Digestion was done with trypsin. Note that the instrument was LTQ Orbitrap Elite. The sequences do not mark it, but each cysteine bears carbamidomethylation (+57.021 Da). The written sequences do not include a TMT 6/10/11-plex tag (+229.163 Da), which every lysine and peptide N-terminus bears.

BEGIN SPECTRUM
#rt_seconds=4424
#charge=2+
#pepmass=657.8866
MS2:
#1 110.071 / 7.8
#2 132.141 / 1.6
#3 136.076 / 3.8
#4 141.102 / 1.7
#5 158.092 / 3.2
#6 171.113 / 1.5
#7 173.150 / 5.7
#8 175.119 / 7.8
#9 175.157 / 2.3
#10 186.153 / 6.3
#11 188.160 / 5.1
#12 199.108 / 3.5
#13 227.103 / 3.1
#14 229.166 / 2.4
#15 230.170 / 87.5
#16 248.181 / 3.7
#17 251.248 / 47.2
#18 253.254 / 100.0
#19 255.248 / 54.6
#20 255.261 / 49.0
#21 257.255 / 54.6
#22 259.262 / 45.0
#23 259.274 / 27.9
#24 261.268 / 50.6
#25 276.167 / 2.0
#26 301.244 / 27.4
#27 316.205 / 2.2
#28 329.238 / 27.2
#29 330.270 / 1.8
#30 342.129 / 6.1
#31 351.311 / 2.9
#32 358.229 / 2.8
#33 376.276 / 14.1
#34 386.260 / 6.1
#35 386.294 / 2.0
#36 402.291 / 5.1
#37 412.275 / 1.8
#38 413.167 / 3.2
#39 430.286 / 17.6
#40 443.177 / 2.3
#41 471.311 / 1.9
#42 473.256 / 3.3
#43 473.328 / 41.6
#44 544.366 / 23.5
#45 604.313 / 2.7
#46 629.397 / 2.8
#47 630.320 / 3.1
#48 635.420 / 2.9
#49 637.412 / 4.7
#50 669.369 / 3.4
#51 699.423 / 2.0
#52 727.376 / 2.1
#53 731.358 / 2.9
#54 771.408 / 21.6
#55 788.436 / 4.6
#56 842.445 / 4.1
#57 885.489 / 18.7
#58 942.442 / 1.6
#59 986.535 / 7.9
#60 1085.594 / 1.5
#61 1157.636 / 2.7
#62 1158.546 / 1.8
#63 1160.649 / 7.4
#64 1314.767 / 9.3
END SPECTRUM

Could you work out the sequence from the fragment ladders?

At charge 2+, a precursor m/z of 657.8866 gives a neutral mass of 1313.759 Da.

y series, C-terminal end first, starting from the mass of water plus a proton (19.018):
y1 376.276: +357.258 = K(+229.16)
y2 473.328: +97.052 = P
y3 544.366: +71.038 = A
y5 788.436: +244.070 = a gap consistent with D + E, or M(+15.99) + P
y6 885.489: +97.053 = P
y7 986.535: +101.046 = T
Final y -> MH+: 328.23 = V with the terminal +229.16

b ions: N-terminus first, starting mass one proton (1.007):
b1 329.238: +328.231 = V with the terminal +229.16
b2 430.286: +101.048 = T
b ion 771.408: +341.122 = an unread stretch
b ion 842.445: +71.037 = A
Final b -> MH+ less water: 454.31 = a gap consistent with K(+229.16) + P

What the steps support is VTP<244.070>APK; they leave the rest open.

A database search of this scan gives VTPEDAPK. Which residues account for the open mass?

- ED: calculated 244.070, observed 244.070
Calculated mass 1313.760 Da; observed 1313.759 Da.

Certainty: near certain
Ion assignments: y1 (376.276) | y2 (473.328) | y3 (544.366) | y5 (788.436) | y6 (885.489) | y7 (986.535) | b1 (329.238) | b2 (430.286) | b5 (771.408) | b6 (842.445) | b2-H2O (412.275) | a1 (301.244) | a2 (402.291) | p (1314.767) | internal PED (342.129) | internal PEDA (413.167) | internal TPED (443.177) | tag ion (230.170)